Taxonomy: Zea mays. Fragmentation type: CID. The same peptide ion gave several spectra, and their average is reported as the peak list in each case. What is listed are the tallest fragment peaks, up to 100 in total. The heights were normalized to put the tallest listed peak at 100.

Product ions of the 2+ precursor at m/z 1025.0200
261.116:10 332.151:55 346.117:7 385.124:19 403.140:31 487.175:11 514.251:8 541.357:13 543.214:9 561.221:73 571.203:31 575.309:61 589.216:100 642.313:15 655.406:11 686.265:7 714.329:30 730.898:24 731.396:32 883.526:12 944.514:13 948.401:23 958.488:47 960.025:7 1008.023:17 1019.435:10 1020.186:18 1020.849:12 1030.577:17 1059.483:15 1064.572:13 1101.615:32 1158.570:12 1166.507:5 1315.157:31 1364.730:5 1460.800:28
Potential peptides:
  DTEGWPYVAFDLNPVVVK	0.99
Molecular formula: C97H141N21O28
Monoisotopic mass: 2048.0255 Da
Intensity explained: 62%
Cleavages seen: 9 of 17
Residues whose order the peaks leave open: D1-E3, Y7-V8, D11-L12, P14-K18
Peak annotations: 261.116 [int PY] | 346.117 [b3+] | 385.124 [b4-H2O+] | 403.140 [b4+] | 541.357 [y5+] | 561.221 [a5+] | 571.203 [b5-H2O+] | 589.216 [b5+] | 655.406 [y6+] | 686.265 [b6+] | 730.898 [y13++] | 731.396 [y13++ isotope] | 883.526 [y8+] | 948.401 [b8+] | 958.488 [y17-H2O++] | 1019.435 [b9+] | 1030.577 [y9+] | 1101.615 [y10+] | 1166.507 [b10+] | 1460.800 [y13+]